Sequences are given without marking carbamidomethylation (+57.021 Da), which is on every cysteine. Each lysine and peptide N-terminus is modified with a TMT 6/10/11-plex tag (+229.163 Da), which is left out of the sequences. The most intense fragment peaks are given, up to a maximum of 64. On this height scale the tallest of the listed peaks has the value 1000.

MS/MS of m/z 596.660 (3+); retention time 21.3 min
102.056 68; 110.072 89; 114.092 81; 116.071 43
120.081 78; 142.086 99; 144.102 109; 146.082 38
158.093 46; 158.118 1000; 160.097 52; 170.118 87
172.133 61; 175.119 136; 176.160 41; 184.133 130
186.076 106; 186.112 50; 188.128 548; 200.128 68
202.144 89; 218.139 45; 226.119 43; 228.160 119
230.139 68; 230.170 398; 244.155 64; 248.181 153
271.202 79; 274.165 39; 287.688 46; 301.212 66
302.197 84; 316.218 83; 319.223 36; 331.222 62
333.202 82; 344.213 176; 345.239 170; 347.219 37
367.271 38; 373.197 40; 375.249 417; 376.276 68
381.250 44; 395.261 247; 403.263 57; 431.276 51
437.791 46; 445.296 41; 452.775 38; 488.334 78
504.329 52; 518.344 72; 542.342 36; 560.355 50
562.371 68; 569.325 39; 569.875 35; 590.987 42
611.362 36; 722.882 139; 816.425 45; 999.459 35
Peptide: NPQGEEDSKLGR (prob. 0.90)
Modifications: only the fixed ones | Molecular formula: C69[13C]8H128N20[15N]2O26 | Backbone bonds with an ion: 5 of 11 | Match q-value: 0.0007 | Protein: Cytosolic phospholipase A2 epsilon (Pla2g4e, Q50L42) | Species: Mus musculus | Residues whose order the peaks leave open: P2-Q3, G4-E6, S8-G11
Assignments:
102.06 → E immonium
158.09 → y1-NH3
175.12 → y1
230.17 → cleaved tag
316.22 → a1
344.21 → b1
395.26 → y5++
452.78 → y6++
569.33 → b3
590.99 → parent-NH3+++
722.88 → y11++
999.46 → b7

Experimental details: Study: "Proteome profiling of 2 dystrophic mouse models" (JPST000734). Source species: Mus musculus. The sample: strain: C57BL/6 background; material: tibialis anterior muscle; health: mixed: healthy and Duchenne muscular dystrophy models; time: 16 weeks of age; multiplexed genotypes: wild type, mdx, mdx52 (3 mice each); fraction: IEF fraction 63. Enzyme: trypsin. Fragmentation: HCD; instrument: Q Exactive.